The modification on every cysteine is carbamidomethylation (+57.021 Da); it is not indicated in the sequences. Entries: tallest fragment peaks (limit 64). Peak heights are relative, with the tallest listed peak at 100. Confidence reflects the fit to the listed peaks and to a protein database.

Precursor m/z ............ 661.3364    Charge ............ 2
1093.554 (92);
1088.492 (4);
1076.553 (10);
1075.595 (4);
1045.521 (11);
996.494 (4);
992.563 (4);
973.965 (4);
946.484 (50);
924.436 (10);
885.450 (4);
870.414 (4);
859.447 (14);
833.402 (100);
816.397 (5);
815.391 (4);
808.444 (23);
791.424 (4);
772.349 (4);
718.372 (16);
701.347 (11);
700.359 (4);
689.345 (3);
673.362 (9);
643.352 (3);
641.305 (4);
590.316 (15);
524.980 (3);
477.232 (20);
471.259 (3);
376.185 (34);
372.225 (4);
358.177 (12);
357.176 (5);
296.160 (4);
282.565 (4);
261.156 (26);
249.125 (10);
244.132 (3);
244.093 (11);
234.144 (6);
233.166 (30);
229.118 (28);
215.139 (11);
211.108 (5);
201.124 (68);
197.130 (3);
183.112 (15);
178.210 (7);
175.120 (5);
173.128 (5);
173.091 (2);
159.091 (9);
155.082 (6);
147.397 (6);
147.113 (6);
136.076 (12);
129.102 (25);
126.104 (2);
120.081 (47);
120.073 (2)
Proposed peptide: EVFIDQLTDNK [high]
Modified residues: none | Elemental formula: C58H92N14O21 | Monoisotopic mass: 1320.6561 Da | Precursor mass error: +1.6 ppm | Share of listed intensity explained: 70% | Bond coverage: 9 of 10 | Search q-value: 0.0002 | Measured neutral mass: 1320.658 Da | Stretches of unproven order: E1-V2
Labelled peaks: 120.081 [imm. F], 129.102 [y_1-H2O], 147.113 [y_1], 197.130 [LT-H2O internal], 201.124 [a_2], 211.108 [b_2-H2O], 215.139 [LT internal], 229.118 [b_2], 244.093 [DQ internal], 244.132 [y_2-NH3], 261.156 [y_2], 357.176 [IDQ internal], 358.177 [b_3-H2O], 376.185 [b_3], 471.259 [b_4-H2O], 477.232 [y_4], 590.316 [y_5], 700.359 [y_6-H2O], 701.347 [y_6-NH3], 718.372 [y_6], 815.391 [y_7-H2O], 833.402 [y_7], 946.484 [b_8], 1093.554 [y_9]

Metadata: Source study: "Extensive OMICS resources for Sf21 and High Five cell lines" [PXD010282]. Organisms in this study: Spodoptera frugiperda and Trichoplusia ni. Experimental condition: strain: High Five; material: cells; extract: tryptic peptides, high pH reversed-phase prefractionated; method: MaxQuant Andromeda peak list, HCD FTMS. enzyme=trypsin. These are deconvoluted peaks, so an ion of higher charge, the precursor included, can appear at its 1+ m/z.